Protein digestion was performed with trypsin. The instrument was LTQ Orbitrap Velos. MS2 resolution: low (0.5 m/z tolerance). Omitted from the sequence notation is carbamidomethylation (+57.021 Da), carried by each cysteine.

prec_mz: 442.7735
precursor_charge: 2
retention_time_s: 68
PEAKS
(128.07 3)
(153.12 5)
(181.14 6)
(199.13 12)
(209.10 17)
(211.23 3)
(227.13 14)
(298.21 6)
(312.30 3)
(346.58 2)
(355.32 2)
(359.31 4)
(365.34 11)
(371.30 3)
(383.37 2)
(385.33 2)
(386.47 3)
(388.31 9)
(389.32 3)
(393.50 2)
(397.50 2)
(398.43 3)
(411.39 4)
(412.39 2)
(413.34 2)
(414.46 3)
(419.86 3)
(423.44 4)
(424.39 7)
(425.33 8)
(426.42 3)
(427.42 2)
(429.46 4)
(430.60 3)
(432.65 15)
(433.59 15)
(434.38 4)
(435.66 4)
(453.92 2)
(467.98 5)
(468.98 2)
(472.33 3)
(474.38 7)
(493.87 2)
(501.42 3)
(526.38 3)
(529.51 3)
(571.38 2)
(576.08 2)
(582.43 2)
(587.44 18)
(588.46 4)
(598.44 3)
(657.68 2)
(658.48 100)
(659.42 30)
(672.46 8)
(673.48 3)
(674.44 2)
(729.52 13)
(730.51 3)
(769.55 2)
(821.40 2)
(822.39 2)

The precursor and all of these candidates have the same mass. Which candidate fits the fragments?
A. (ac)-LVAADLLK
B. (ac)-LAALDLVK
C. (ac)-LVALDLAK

Choice B ((ac)-LAALDLVK).

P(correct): 85%
Fragment matches:
359.31,y3 +LVK
474.38,y4 +D
587.44,y5 +L
658.48,y6 +A
729.52,y7 +A
365.34,y7 2+
227.13,b2 +(ac)-LA
298.21,b3 +A
411.39,b4 +L
526.38,b5 +D
209.10,b2-H2O
128.07,a1
199.13,a2
383.37,a4
433.59,p-H2O 2+
588.46,y5 13C
659.42,y6 13C
730.51,y7 13C